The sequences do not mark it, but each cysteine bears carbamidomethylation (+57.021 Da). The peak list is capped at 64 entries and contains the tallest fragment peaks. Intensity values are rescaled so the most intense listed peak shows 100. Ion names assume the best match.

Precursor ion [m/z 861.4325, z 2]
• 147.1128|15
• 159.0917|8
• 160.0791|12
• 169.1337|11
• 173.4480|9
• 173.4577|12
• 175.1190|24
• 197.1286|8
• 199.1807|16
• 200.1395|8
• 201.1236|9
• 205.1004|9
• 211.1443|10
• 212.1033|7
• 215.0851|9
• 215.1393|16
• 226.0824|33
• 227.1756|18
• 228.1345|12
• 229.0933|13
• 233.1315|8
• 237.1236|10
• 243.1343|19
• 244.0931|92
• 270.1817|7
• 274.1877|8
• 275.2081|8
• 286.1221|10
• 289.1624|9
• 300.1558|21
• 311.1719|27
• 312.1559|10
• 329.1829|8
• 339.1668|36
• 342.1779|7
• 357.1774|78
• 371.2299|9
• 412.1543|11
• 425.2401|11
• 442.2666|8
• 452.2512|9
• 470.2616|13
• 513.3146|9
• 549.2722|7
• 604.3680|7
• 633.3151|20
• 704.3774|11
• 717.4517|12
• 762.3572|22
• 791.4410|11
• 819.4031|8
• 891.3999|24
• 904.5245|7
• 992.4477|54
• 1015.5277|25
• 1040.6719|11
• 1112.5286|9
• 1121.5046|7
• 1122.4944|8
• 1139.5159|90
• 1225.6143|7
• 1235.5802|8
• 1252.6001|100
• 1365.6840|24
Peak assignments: 175.12 -> y1 | 289.16 -> y2 | 633.32 -> y5 | 762.36 -> y6 | 891.40 -> y7 | 992.45 -> y8 | 1139.52 -> y9 | 1252.60 -> y10 | 1365.68 -> y11 | 244.09 -> b2 | 357.18 -> b3 | 470.26 -> b4 | 1121.50 -> y9-H2O | 1122.49 -> y9-NH3 | 1235.58 -> y10-NH3 | 226.08 -> b2-H2O | 339.17 -> b3-H2O | 452.25 -> b4-H2O | 329.18 -> a3 | 442.27 -> a4 | 199.18 -> internal-LI-CO | 200.14 -> internal-NL-CO | 227.18 -> internal-LI | 228.13 -> internal-NL
Interpretation: ENLILFTEENMVNR
Conf.: high
Alternatives: none found
Formula: C74H120N20O25S | Calculated monoisotopic mass: 1720.8454 Da | Precursor error: +2.9 ppm | Protein: MORN repeat protein (HMPREF0397_2086, D5RFV1) | Residues: 131-144 | Residues the ladder does not order: E1-N2, N10-V12

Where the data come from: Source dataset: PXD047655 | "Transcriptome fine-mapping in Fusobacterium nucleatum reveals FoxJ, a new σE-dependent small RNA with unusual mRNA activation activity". The sample derives from Fusobacterium nucleatum subsp. nucleatum ATCC 23726. Proteolysis was carried out with trypsin. Setup: Orbitrap Fusion, HCD.